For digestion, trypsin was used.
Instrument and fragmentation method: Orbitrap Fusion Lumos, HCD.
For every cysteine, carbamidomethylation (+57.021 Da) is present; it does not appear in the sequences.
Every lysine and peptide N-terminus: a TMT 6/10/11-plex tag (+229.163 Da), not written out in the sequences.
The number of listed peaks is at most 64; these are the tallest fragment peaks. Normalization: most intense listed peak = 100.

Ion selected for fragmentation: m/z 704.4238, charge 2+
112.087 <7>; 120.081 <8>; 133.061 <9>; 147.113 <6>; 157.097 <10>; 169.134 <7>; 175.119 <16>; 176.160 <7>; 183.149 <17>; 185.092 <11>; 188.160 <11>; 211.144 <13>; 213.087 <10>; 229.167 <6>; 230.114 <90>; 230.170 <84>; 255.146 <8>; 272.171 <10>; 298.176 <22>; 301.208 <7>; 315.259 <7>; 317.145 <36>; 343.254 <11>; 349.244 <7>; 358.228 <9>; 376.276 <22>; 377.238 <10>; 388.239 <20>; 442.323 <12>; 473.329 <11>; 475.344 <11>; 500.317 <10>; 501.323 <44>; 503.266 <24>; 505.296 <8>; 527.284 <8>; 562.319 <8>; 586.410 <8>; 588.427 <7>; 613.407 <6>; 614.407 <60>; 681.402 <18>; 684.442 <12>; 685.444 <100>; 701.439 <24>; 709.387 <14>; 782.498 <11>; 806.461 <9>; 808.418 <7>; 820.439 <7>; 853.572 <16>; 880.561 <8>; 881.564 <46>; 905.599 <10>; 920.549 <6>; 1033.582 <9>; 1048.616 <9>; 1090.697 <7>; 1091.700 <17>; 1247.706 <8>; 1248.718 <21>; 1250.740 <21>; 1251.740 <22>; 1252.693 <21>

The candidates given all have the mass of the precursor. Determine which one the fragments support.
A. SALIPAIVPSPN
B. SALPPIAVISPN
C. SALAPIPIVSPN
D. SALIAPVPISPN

D
How many b and y ions match? 8 for A, 6 for B, 7 for C and 11 for D.

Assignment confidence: confident, 99%
Peak labels:
685.444: b5
230.114: y2
230.170: intact tag
614.407: b4
881.564: b7
501.323: b3
317.145: y3
298.176: internal PIS
388.239: b2
1091.700: b9
183.149: internal PI-CO
853.572: a7
211.144: internal PI
185.092: internal SP
782.498: b6
473.329: a3
213.087: y2-NH3
157.097: internal SP-CO
133.061: y1
586.410: a4
527.284: y5